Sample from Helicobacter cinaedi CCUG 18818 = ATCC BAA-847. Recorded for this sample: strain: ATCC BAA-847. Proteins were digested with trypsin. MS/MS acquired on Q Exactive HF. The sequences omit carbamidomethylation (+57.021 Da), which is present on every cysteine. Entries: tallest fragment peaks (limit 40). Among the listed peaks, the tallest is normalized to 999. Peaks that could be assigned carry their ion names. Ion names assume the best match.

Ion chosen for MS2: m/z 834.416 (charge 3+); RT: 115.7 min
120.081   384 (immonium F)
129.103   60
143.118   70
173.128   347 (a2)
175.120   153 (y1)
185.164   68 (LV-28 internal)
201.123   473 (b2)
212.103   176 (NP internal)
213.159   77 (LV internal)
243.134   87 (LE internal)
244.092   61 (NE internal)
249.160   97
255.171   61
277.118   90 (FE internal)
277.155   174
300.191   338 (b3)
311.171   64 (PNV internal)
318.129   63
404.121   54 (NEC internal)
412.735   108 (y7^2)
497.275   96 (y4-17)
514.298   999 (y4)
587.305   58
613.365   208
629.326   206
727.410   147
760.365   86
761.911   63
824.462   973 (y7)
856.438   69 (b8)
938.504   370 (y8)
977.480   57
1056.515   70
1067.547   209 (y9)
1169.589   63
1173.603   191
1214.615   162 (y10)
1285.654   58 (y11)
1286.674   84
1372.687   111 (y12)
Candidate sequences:
1. SLVLEANECLSAFENPNVPIER: very high
Modified residues: only the fixed ones | Molecular formula: C108H173N29O37S | Monoisotopic mass: 2500.2268 Da | Intensity explained: 76% | Cleavages seen: 11 of 21 | Stretches of unproven order: S1-L2, L4-E8, C9-L10, P16-V18, P19-E21